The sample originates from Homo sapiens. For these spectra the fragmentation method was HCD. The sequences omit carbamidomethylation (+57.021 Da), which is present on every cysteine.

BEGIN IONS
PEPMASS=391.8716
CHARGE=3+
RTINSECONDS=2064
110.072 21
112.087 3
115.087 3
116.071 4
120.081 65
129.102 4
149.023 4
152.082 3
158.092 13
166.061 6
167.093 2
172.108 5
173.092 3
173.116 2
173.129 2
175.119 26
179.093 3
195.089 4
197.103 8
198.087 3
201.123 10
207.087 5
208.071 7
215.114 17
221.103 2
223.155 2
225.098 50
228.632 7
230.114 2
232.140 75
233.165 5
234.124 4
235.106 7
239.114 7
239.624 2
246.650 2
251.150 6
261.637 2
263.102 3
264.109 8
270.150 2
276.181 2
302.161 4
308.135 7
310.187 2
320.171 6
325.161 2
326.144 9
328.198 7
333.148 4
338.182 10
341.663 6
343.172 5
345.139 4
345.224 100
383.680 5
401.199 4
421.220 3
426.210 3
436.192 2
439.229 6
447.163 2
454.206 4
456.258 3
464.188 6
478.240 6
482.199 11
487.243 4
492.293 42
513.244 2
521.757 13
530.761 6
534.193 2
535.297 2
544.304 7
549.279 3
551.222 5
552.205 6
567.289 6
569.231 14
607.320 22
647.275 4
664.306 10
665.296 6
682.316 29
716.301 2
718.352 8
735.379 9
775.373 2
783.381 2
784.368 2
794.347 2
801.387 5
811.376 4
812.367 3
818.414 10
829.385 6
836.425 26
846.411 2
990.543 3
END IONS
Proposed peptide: LSHTQDFLGR
Estimated confidence: 99%
Other contenders: none close
Modified residues: none; Elemental formula: C51H80N16O16; Theoretical neutral mass: 1172.5938 Da; Error: -0.7 ppm; Explained intensity: 79%; Bond coverage: 9 of 9; Order not shown by the fragments: none
What each peak is: 110.072 = imm. H | 112.087 = imm. R-NH3 | 120.081 = imm. F | 158.092 = y1-NH3 | 173.116 = y3++ | 173.129 = a2 | 175.119 = y1 | 197.103 = internal SH-CO | 201.123 = b2 | 207.087 = internal SH-H2O | 215.114 = y2-NH3 | 221.103 = internal HT-H2O | 225.098 = internal SH | 230.114 = internal TQ | 232.140 = y2 | 235.106 = internal DF-CO | 239.114 = internal HT | 246.650 = y4++ | 263.102 = internal DF | 308.135 = internal SHT-H2O | 310.187 = a3 | 320.171 = b3-H2O | 326.144 = internal SHT | 328.198 = y3-NH3 | 333.148 = b6-NH3++ | 338.182 = b3 | 341.663 = b6++ | 345.139 = internal TQD | 345.224 = y3 | 421.220 = b4-H2O | 439.229 = b4 | 454.206 = internal SHTQ | 478.240 = y8-H2O++ | 482.199 = internal HTQD | 487.243 = y8++ | 492.293 = y4 | 521.757 = y9-H2O++ | 530.761 = y9++ | 549.279 = b5-H2O | 567.289 = b5 | 607.320 = y5 | 664.306 = b6-H2O | 665.296 = b6-NH3 | 682.316 = b6 | 718.352 = y6-NH3 | 735.379 = y6 | 801.387 = a7 | 811.376 = b7-H2O | 818.414 = y7-H2O | 829.385 = b7 | 836.425 = y7